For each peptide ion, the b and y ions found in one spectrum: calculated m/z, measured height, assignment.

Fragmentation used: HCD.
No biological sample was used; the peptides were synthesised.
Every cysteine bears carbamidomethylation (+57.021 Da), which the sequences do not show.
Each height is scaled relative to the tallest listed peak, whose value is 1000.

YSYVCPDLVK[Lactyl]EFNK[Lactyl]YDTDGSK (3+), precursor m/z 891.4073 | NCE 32
<pre>
- 147.1128/140 y1
- 234.1448/19 y2
- 251.1026/315 b2
- 291.1663/265 y3
- 406.1932/144 y4
- 414.1660/153 b3
- 507.2409/472 y5
- 513.2344/118 b4
- 550.2487/17 y9^2
- 622.2679/393 y6
- 623.7830/78 y10^2
- 785.3312/1000 y7
- 788.3623/36 y12^2
- 837.8965/22 y13^2
- 985.4473/233 y8
- 1000.4784/7 y16^2
- 1097.4972/50 b9
- 1099.4902/313 y9
- 1130.0280/46 y18^2
- 1246.5586/380 y10
- 1375.6012/198 y11
- 1575.7173/28 y12
- 1674.7858/6 y13
</pre>

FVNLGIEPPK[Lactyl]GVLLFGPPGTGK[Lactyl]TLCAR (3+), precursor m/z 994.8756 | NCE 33
<pre>
- 175.1190/53 y1
- 246.1561/18 y2
- 247.1441/70 b2
- 361.1870/203 b3
- 474.2711/41 b4
- 531.2925/67 b5
- 584.3240/17 b10^2
- 612.8348/22 b11^2
- 643.8297/1000 y12^2
- 644.3766/69 b6
- 773.4192/155 b7
- 870.4720/16 b8
- 877.4560/27 y7
- 879.9822/18 y16^2
- 1035.5251/66 y9
- 1167.6409/36 b10
- 1224.6624/87 b11
- 1286.6521/704 y12
- 1323.7307/88 b12
- 1436.8148/17 b13
- 1753.9888/24 b16
</pre>

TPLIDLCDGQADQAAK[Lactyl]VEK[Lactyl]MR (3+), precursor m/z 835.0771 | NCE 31
<pre>
- 175.1190/909 y1
- 199.1077/187 b2
- 306.1594/418 y2
- 503.2735/32 y7^2
- 506.2755/281 y3
- 540.3028/609 b5
- 635.3181/1000 y4
- 653.3868/262 b6
- 734.3865/756 y5
- 788.3934/70 y13^2
- 934.5026/661 y6
- 985.4659/215 b9
- 1005.5397/750 y7
- 1039.9777/32 y17^2
- 1076.5769/521 y8
- 1096.5198/43 y18^2
- 1113.5245/33 b10
- 1204.6354/193 y9
- 1319.6624/162 y10
- 1575.7795/21 y13
</pre>

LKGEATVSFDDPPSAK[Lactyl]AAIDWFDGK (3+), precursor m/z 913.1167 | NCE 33
<pre>
- 147.1128/331 y1
- 204.1343/784 y2
- 242.1863/178 b2
- 319.1612/852 y3
- 428.2504/165 b4
- 466.2296/816 y4
- 499.2875/205 b5
- 600.3351/202 b6
- 652.3090/845 y5
- 699.4036/467 b7
- 739.3698/144 y13^2
- 767.3359/908 y6
- 786.4356/113 b8
- 787.8961/610 y14^2
- 858.4280/63 b16^2
- 880.4199/596 y7
- 933.5040/65 b9
- 951.4570/810 y8
- 1022.4942/968 y9
- 1048.5310/189 b10
- 1163.5579/1000 b11
- 1222.6102/325 y10
- 1260.6107/71 b12
- 1293.6473/251 y11
- 1380.6794/232 y12
- 1477.7322/260 y13
- 1515.7325/98 b15
- 1574.7849/100 y14
</pre>

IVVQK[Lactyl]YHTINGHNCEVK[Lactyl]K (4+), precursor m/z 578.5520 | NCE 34
<pre>
- 147.1128/659 y1
- 213.1598/1000 b2
- 312.2282/42 b3
- 347.2289/785 y2
- 446.2973/272 y3
- 522.2505/212 y8^2
- 575.3399/98 y4
- 1043.4939/147 y8
</pre>

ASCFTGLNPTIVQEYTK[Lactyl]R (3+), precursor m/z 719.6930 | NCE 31
<pre>
- 159.0764/116 b2
- 175.1190/141 y1
- 319.1071/3 b3
- 320.1767/70 y4^2
- 375.2350/5 y2
- 466.1755/27 b4
- 476.2827/108 y3
- 498.2614/30 y7^2
- 605.3273/92 y9^2
- 624.2446/39 b6
- 639.3461/180 y4
- 653.8537/11 y10^2
- 710.8752/1000 y11^2
- 767.4172/4 y12^2
- 768.3887/161 y5
- 846.4518/11 y14^2
- 851.3716/31 b8
- 896.4472/194 y6
- 995.5156/120 y7
- 1108.5997/50 y8
- 1209.6473/39 y9
- 1306.7002/58 y10
</pre>

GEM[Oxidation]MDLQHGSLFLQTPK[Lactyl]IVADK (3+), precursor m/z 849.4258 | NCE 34
<pre>
- 147.1128/381 y1
- 187.0713/164 b2
- 262.1397/206 y2
- 333.1768/268 y3
- 334.1067/191 b3
- 421.7527/167 y7^2
- 432.2453/331 y4
- 545.3293/270 y5
- 842.4982/1000 y7
- 943.5459/528 y8
- 1071.6045/242 y9
- 1102.4292/106 b10
- 1184.6885/115 y10
- 1215.5133/296 b11
- 1362.5817/183 b12
</pre>

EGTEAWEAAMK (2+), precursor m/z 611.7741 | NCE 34
<pre>
- 147.1128/328 y1
- 187.0713/177 b2
- 278.1533/375 y2
- 288.1190/92 b3
- 349.1904/373 y3
- 417.1616/31 b4
- 420.2275/617 y4
- 488.1987/12 b5
- 549.2701/622 y5
- 735.3494/1000 y6
- 806.3865/878 y7
- 935.4291/281 y8
- 1036.4768/69 y9
- 1093.4983/78 y10
</pre>

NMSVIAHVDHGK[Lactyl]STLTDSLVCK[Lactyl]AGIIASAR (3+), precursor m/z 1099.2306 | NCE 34
<pre>
- 175.1190/397 y1
- 246.0907/605 b2
- 246.1561/183 y2
- 333.1227/172 b3
- 404.2252/376 y4
- 432.1911/266 b4
- 517.3093/516 y5
- 545.2752/102 b5
- 630.3933/167 y6
- 681.3351/183 b12^2
- 687.4148/1000 y7
- 724.8512/91 b13^2
- 753.3712/131 b7
- 758.4519/1000 y8
- 852.4396/170 b8
- 939.9543/85 b17^2
- 958.5680/376 y9
- 967.4666/178 b9
- 1104.5255/135 b10
- 1361.6631/106 b12
- 1390.1913/106 b25^2
- 1561.2865/164 b29^2
</pre>

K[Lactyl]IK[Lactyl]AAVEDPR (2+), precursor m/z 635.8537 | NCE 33
<pre>
- 175.1190/90 y1
- 272.1717/1000 y2
- 314.2074/90 b2
- 387.1987/9 y3
- 514.3235/129 b3
- 516.2413/12 y4
- 585.3607/46 b4
- 615.3097/23 y5
- 656.3978/34 b5
- 686.3468/94 y6
- 755.4662/10 b6
- 757.3839/135 y7
- 957.5000/248 y8
- 999.5357/8 b8
- 1070.5841/32 y9
</pre>

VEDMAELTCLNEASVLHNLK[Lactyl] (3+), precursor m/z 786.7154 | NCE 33
<pre>
- 110.0706/206 y1^2
- 229.1183/604 b2
- 344.1452/1000 b3
- 882.5043/154 y7
- 1082.5841/293 y9
- 1130.0353/304 y19^2
- 1196.6270/810 y10
- 1309.7111/320 y11
</pre>

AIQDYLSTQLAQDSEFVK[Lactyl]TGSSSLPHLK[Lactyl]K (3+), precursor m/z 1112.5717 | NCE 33
<pre>
- 147.1128/254 y1
- 185.1284/137 b2
- 313.1870/189 b3
- 347.2289/271 y2
- 428.2140/438 b4
- 591.2773/212 b5
- 694.4246/1000 y5
- 704.3614/169 b6
- 1002.5178/227 y17^2
- 1020.4996/343 b9
- 1125.6262/391 y10
- 1158.6077/276 y20^2
- 1226.6740/508 y11
- 1426.7900/528 y12
- 1672.9269/240 y14
</pre>